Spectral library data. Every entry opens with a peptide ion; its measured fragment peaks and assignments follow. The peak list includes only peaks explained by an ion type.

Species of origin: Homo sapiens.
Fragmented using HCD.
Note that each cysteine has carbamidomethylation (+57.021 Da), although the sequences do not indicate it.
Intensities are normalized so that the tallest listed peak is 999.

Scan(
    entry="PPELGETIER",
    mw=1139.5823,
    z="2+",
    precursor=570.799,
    peakList={175.119: (228, "y(1)"), 187.070: (17, "int(GE)"), 195.112: (41, "b(2)"), 199.107: (205, "int(PE-CO)"), 215.139: (23, "int(TI)"), 227.102: (398, "int(PE)"), 287.134: (22, "y(2)-NH3"), 324.155: (122, "b(3)"), 340.187: (85, "int(PEL)"), 417.244: (24, "y(3)"), 437.238: (37, "b(4)"), 513.271: (29, "y(9)-H2O^2"), 518.292: (150, "y(4)"), 522.273: (999, "y(9)^2"), 623.310: (44, "b(6)"), 647.333: (77, "y(5)"), 704.357: (528, "y(6)"), 817.441: (786, "y(7)"), 946.485: (465, "y(8)"), 966.468: (39, "b(9)"), 1043.536: (724, "y(9)")}
)
Estimated confidence: near certain, 99%

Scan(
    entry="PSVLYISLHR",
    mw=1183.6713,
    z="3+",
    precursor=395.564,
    peakList={110.071: (77, "imm. H"), 136.076: (309, "imm. Y"), 156.592: (56, "y(2)^2"), 157.097: (79, "a(2)"), 157.108: (15, "y(1)-H2O"), 158.092: (38, "y(1)-NH3"), 159.113: (137, "int(SV-CO)"), 167.081: (130, "b(2)-H2O"), 173.128: (72, "int(IS-CO)"), 175.119: (353, "y(1)"), 185.092: (108, "b(2)"), 185.164: (65, "int(VL-CO)"), 187.108: (81, "int(SV)"), 201.123: (18, "int(IS)"), 213.135: (33, "y(3)^2"), 213.160: (44, "int(VL)"), 249.160: (151, "int(LY-CO)"), 251.151: (29, "int(LH)"), 256.167: (14, "a(3)"), 256.651: (44, "y(4)^2"), 266.150: (248, "b(3)-H2O"), 277.156: (68, "int(LY)"), 282.181: (43, "int(SVL-H2O)"), 284.160: (260, "b(3)"), 294.167: (40, "y(2)-H2O"), 295.150: (57, "y(2)-NH3"), 300.191: (58, "int(SVL)"), 312.178: (244, "y(2)"), 320.170: (33, "int(SLH-H2O)"), 338.181: (42, "int(SLH)"), 369.249: (113, "a(4)"), 376.222: (30, "int(VLY)"), 379.235: (62, "b(4)-H2O"), 397.244: (207, "b(4)"), 425.261: (213, "y(3)"), 494.283: (46, "y(4)-H2O"), 495.270: (56, "y(4)-NH3"), 512.294: (999, "y(4)"), 532.312: (135, "a(5)"), 542.296: (71, "b(5)-H2O"), 560.308: (96, "b(5)"), 608.356: (12, "y(5)-NH3"), 625.378: (253, "y(5)"), 770.432: (14, "y(6)-H2O"), 788.442: (152, "y(6)"), 901.523: (54, "y(7)")}
)
Estimated confidence: near certain, 99%

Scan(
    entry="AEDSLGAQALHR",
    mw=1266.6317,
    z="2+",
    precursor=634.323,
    peakList={110.071: (276, "imm. H"), 129.065: (61, "int(GA)"), 143.117: (69, "int(LG-CO)"), 171.111: (57, "int(LG)"), 175.119: (364, "y(1)"), 201.123: (59, "int(SL)"), 251.149: (54, "int(LH)"), 312.175: (195, "y(2)"), 376.713: (63, "y(7)^2"), 425.260: (195, "y(3)"), 496.297: (447, "y(4)"), 607.327: (67, "y(5)-NH3"), 624.354: (209, "y(5)"), 695.389: (216, "y(6)"), 752.415: (999, "y(7)"), 865.481: (87, "y(8)"), 952.525: (178, "y(9)")}
)
Estimated confidence: near certain, 99%